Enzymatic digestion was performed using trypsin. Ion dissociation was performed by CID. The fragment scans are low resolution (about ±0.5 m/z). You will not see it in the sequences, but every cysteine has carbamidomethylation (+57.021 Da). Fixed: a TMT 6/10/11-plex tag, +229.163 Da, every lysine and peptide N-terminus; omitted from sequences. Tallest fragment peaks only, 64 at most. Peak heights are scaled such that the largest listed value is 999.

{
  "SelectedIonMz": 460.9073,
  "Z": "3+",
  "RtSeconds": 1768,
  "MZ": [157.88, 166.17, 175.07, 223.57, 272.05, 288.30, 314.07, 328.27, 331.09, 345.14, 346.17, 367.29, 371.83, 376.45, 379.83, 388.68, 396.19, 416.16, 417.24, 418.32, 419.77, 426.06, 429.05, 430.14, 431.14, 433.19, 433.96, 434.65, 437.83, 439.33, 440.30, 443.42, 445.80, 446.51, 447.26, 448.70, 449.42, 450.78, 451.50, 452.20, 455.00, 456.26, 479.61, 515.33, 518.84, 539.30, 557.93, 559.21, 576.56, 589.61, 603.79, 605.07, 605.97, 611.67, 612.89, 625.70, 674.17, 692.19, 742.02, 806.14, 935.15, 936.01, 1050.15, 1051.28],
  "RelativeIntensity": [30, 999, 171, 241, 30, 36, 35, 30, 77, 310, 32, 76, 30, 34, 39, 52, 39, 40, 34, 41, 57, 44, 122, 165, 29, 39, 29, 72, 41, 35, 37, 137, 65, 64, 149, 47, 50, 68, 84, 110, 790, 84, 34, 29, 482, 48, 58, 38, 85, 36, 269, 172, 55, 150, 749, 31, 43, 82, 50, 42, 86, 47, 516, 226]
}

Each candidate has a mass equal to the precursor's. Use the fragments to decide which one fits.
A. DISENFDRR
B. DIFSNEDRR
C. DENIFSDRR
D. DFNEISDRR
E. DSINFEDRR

Answer: B

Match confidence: 99%
Fragment annotation: y2 2+ = 166.17, precursor-H2O 3+ = 455.00, b7 = 1050.15, y8 2+ = 518.84, y5 2+ or b1 = 345.14, b8 2+ = 603.79, y3 2+ = 223.57, b7 isotope = 1051.28, b3 = 605.07, y1 = 175.07, a2 = 430.14, y3-NH3 = 429.05, b6 = 935.15, b4 = 692.19, y2 = 331.09, b3 isotope = 605.97, y6 2+ = 388.68, b6 isotope = 936.01, b4-H2O = 674.17, b5 = 806.14, y2-NH3 = 314.07